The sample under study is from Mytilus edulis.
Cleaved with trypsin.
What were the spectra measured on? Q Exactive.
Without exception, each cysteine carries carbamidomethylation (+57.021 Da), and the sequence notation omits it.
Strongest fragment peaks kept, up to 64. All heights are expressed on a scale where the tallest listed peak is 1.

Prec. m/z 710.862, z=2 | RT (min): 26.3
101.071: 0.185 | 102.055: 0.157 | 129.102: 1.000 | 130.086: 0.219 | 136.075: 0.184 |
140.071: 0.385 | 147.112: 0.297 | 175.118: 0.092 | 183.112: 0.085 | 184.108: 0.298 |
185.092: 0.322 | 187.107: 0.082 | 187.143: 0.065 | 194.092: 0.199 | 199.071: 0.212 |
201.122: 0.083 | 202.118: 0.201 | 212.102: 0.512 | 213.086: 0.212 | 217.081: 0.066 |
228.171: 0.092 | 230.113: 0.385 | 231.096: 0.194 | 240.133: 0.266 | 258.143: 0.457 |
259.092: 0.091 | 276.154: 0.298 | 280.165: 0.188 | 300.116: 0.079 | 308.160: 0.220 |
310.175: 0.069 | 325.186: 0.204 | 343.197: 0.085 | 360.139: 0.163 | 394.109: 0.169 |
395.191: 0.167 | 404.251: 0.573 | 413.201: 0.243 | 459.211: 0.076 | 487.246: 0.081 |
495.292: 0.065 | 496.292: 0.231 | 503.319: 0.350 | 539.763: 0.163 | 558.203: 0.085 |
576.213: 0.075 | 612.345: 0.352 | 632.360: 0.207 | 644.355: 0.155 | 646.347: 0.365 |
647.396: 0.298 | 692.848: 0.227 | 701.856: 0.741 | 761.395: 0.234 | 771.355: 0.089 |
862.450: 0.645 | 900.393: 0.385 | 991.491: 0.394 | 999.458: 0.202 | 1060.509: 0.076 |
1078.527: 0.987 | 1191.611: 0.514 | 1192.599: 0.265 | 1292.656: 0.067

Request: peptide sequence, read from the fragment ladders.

The precursor ion (m/z 710.862, charge 2+) has a neutral mass of 1419.709 Da.

y ladder, starting at 19.018 for water plus a proton, read from the C-terminus:
y1 147.112: +128.094 = K
y2 276.154: +129.042 = E
y3 404.251: +128.097 = K
y4 503.319: +99.068 = V
y5 632.360: +129.041 = E
y6 761.395: +129.035 = E
y7 862.450: +101.055 = T
y8 991.491: +129.041 = E
y9 1078.527: +87.036 = S
y10 1191.611: +113.084 = L/I
y11 1292.656: +101.045 = T
From the last y ion up to MH+: 128.06 = Q

From the N-terminus, the b series, with one proton (1.007) as its origin:
b2 230.113: +229.106 = maybe Q + T; order not shown
b3 343.197: +113.084 = L/I

QTLSETEEVKEK is the matched peptide, and its calculated mass is 1419.709 Da. The ladders do not distinguish L from I.

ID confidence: firm, 99%
Fragment assignments:
101.071 → a1+
102.055 → E immonium
129.102 → y1-H2O+
130.086 → y1-NH3+
147.112 → y1+
183.112 → int LS-H2O
199.071 → int SE-H2O
201.122 → int LS
202.118 → a2+
212.102 → b2-H2O+
213.086 → b2-NH3+
217.081 → int SE
228.171 → int VK
230.113 → b2+
231.096 → int ET
258.143 → y2-H2O+
259.092 → int EE
276.154 → y2+
325.186 → b3-H2O+
343.197 → b3+
360.139 → int ETE
404.251 → y3+
413.201 → b4-NH3+
459.211 → int TEEV
487.246 → y8-H2O++
503.319 → y4+
539.763 → y9++
632.360 → y5+
701.856 → p-H2O++
761.395 → y6+
771.355 → b7-H2O+
862.450 → y7+
900.393 → b8-H2O+
991.491 → y8+
999.458 → b9-H2O+
1060.509 → y9-H2O+
1078.527 → y9+
1191.611 → y10+
1292.656 → y11+